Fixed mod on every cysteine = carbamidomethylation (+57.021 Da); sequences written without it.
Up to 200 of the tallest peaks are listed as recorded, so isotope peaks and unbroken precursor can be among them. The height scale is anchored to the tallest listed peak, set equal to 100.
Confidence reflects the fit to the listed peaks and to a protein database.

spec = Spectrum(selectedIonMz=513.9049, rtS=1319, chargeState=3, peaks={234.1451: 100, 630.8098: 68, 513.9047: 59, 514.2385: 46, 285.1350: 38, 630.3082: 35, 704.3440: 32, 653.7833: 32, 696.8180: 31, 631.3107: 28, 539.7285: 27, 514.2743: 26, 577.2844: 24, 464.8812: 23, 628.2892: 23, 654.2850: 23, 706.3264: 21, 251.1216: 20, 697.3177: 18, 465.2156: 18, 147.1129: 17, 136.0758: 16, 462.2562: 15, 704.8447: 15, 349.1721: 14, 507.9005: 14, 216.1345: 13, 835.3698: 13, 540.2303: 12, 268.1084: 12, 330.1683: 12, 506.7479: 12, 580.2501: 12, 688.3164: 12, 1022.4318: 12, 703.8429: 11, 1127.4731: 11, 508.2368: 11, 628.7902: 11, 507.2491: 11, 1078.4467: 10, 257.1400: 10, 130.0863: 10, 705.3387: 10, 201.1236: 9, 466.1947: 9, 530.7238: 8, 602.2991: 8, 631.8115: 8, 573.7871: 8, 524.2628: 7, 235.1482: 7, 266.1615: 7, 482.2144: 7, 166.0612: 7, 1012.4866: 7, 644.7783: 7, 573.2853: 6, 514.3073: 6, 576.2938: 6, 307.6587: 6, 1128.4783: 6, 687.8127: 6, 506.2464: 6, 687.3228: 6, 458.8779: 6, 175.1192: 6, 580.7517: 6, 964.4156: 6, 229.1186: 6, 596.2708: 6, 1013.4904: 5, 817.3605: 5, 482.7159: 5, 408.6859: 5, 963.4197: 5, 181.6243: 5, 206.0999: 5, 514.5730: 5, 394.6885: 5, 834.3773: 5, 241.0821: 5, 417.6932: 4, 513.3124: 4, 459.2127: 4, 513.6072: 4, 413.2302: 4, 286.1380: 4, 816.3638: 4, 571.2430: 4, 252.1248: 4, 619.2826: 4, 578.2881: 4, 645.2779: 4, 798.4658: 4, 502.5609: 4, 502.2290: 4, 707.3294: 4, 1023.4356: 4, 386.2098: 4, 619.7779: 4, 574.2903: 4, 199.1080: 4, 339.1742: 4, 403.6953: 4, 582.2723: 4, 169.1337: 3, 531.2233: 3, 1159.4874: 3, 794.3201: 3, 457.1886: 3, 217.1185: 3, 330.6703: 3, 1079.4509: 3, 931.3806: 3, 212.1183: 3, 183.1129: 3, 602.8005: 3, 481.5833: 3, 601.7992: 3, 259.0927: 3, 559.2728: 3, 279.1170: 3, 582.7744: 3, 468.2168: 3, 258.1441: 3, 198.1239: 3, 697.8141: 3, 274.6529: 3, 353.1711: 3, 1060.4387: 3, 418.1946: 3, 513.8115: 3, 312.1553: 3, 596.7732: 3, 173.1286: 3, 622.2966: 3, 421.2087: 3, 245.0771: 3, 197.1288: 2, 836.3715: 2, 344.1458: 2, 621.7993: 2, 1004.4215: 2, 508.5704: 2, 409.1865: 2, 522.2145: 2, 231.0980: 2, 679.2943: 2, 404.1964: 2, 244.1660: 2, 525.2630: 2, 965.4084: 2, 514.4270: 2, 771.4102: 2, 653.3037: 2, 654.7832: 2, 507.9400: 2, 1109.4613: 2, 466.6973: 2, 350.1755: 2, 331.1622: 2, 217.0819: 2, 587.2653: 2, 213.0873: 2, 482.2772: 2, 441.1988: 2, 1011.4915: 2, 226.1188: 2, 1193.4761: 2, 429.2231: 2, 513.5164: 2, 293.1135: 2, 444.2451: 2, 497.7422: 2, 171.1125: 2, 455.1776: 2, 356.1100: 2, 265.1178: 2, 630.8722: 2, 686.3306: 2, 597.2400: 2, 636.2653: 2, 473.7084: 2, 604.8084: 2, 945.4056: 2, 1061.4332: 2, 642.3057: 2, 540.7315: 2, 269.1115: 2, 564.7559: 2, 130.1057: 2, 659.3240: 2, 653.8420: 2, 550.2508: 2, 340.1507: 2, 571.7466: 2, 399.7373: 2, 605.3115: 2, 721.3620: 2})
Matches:
1. FHKYEEEDLDSK (99%)
Modifications: none
Chemical formula: C68H98N16O25
Mass error: +2.6 ppm
Intensity explained: 58%
Bond coverage: 11 of 11
From protein: Mitochondrial rRNA methyltransferase 3 (Mrm3, G3HTH0)
Protein positions: 316-327
Protein's organism: Cricetulus griseus
Precursor neutral mass: 1538.693 Da
Order not fixed by the main ion series: none
Identified fragments:
ion	m/z
y1	147.1129
y2	234.1451
y3	349.1721
y4	462.2562
y5	577.2844
y6	706.3264
y7	835.3698
y8	964.4156
y9	1127.4731
y10++	628.2892
y11++	696.8180
y11+++	464.8812
b2	285.1350
b3	413.2302
b4	576.2938
b5++	353.1711
b6	834.3773
b6++	417.6932
b7	963.4197
b7++	482.2144
b8	1078.4467
b8++	539.7285
b9++	596.2708
b10++	653.7833
y1-NH3	130.0863
y2-H2O	216.1345
y2-NH3	217.1185
y3-H2O	331.1622
y4-H2O	444.2451
y9-H2O	1109.4613
y10-H2O++	619.2826
y11-H2O++	687.8127
b4-NH3	559.2728
b5-H2O	687.3228
b5-NH3	688.3164
b6-H2O	816.3638
b6-H2O++	408.6859
b7-H2O	945.4056
b8-H2O	1060.4387
b8-H2O++	530.7238
b9-H2O++	587.2653
b10-H2O++	644.7783
a2	257.1400
p-H2O+++	507.9005
p+++	513.9047
internal DL-CO	201.1236
internal ED-CO	217.0819
internal DL	229.1186
internal EE-CO	231.0980
internal EE-H2O	241.0821
internal ED	245.0771
internal EE	259.0927
internal YE-CO	265.1178
internal HK	266.1615
internal YE	293.1135
internal DLD	344.1458
internal KYE	421.2087
internal HKY	429.2231
internal KYEE	550.2508
imm Y	136.0758
y2 13C	235.1482
a2 13C	258.1441
b2 13C	286.1380
y3 13C	350.1755
b6-H2O++ 13C	409.1865
b6++ 13C	418.1946
y11+++ 13C	465.2156
b7++ 13C	482.7159
p-H2O+++ 13C	508.2368
p-H2O+++ 13C2	508.5704
p+++ 13C	514.2385
b8-H2O++ 13C	531.2233
b8++ 13C	540.2303
b8++ 13C2	540.7315
y5 13C	578.2881
b9++ 13C	596.7732
y10++ 13C	628.7902
b10-H2O++ 13C	645.2779
b10++ 13C	654.2850
b10++ 13C2	654.7832
y11++ 13C	697.3177
y11++ 13C2	697.8141
y6 13C	707.3294
y7 13C	836.3715
b8-H2O 13C	1061.4332
b8 13C	1079.4509
y9 13C	1128.4783

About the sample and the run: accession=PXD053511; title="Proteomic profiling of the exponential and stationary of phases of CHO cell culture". The sample comes from Cricetulus griseus. The sample: strain: CHO-K1GS (non-antibody producing); material: cell pellet; medium: CD FortiCHO with 4 mM L-glutamine; treatment: cycloheximide before harvest; dose: 100 µg/ml for 5 min; time: 96 h (exponential phase). Cleaved with trypsin. Note that the data were acquired on Orbitrap Eclipse with HCD fragmentation.